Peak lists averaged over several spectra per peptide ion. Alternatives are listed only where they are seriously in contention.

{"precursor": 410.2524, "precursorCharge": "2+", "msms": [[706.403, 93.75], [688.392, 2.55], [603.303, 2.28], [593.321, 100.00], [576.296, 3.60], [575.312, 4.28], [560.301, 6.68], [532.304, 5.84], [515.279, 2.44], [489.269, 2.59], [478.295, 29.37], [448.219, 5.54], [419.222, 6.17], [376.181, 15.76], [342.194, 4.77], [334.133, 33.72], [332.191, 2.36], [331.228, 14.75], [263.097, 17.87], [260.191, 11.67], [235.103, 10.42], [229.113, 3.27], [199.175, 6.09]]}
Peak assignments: 260.191 -> y2 +LK | 331.228 -> y3 +A | 478.295 -> y4 +F | 593.321 -> y5 +D | 706.403 -> y6 +L | 342.194 -> b3 +LLD | 489.269 -> b4 +F | 560.301 -> b5 +A | 575.312 -> y5-18 | 576.296 -> y5-17 | 688.392 -> y6-18 | 199.175 -> a2 | 532.304 -> a5 | 229.113 -> int. LD | 235.103 -> int. DF-28 | 263.097 -> int. DF | 332.191 -> int. FAL | 334.133 -> int. DFA | 376.181 -> int. LDF
Proposed peptides:
1. LLDFALK	99%
Chemical formula: C40H66N8O10
Monoisotopic mass: 818.4902 Da
Backbone bonds with an ion: 5 of 6
Residues the ladder does not order: L6-K7

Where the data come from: Sample: Zea mays. Peptide fragmentation: CID.